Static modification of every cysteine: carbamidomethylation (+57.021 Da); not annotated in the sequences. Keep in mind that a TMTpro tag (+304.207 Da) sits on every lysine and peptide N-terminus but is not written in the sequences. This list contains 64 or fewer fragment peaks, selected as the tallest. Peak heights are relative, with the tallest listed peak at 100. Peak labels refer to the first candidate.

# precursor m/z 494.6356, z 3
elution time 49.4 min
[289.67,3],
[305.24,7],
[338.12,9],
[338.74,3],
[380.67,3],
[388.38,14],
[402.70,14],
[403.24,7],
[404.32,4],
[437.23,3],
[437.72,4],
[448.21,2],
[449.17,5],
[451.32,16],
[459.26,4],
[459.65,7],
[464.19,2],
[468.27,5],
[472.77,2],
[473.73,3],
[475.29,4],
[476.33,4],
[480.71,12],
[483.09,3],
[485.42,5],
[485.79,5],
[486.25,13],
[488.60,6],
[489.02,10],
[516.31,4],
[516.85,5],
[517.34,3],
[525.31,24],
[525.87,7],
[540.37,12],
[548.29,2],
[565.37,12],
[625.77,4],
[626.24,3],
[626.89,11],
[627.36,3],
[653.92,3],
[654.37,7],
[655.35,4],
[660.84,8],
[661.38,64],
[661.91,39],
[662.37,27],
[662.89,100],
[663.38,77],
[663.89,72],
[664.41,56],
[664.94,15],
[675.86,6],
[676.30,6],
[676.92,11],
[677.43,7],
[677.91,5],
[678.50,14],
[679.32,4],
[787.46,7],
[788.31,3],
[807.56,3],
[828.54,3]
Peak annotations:
y1+ +K: 451.32
y2+ +N: 565.37
y3+ +L: 678.50
y4+ +E: 807.56
b3++ +VRD: 338.12
b4++ +E: 402.70
y3-NH3+: 661.38
p-H2O+++: 489.02
y3+ M+1: 679.32
Possible peptides:
1. VRDELNK (very likely)
Formula: C52[13C]14H114N14[15N]4O19 | Monoisotopic mass: 1480.8859 Da | Cleavages seen: 4 of 6 | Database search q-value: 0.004 | Source protein: tRNA nucleotidyltransferase (KY5_4047c, A0A291QC85) | Residues: 221-227 | Protein's organism: Streptomyces formicae | Residues whose order the peaks leave open: V1-D3

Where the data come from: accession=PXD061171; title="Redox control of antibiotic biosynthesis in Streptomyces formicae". Taxonomy: Streptomyces formicae. The study examines how the formicamycin biosynthetic gene cluster in Streptomyces formicae is regulated by its pathway-specific regulators, including the redox-sensitive MarR-family repressor ForJ. Whole-cell proteomics compared wild type with a forJ deletion mutant grown on solid medium, using TMT16plex multiplexing with high-pH reversed-phase fractionation. Sample details: material: whole-cell biomass; medium: SFM agar; time: 5 days growth. Proteolytic enzyme: trypsin. The measurements used Orbitrap Eclipse as the mass spectrometer and CID for fragmentation. The fragment scans are low resolution (about ±0.5 m/z).